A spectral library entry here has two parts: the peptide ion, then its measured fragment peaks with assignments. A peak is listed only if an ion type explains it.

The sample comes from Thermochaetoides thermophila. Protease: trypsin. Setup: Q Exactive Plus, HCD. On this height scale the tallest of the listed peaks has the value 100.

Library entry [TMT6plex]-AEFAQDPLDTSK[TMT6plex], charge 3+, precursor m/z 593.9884
120.080:8 (immonium F)
183.149:17 (int PL-28)
211.144:7 (int PL)
230.170:25 (intact tag)
244.092:7 (int QD)
301.206:5 (b1)
326.170:17 (int DPL)
376.274:30 (y1)
430.249:16 (b2)
436.256:5 (y6-18^2+)
445.262:8 (y6^2+)
463.307:29 (y2)
564.354:48 (y3)
577.317:37 (b3)
620.359:6 (a4)
648.354:36 (b4)
661.370:13 (y4-18)
679.381:71 (y4)
748.417:4 (a5)
776.412:23 (b5)
792.465:15 (y5)
874.409:5 (b6-17)
889.517:19 (y6)
891.439:100 (b6)
Estimated confidence: firm, 99%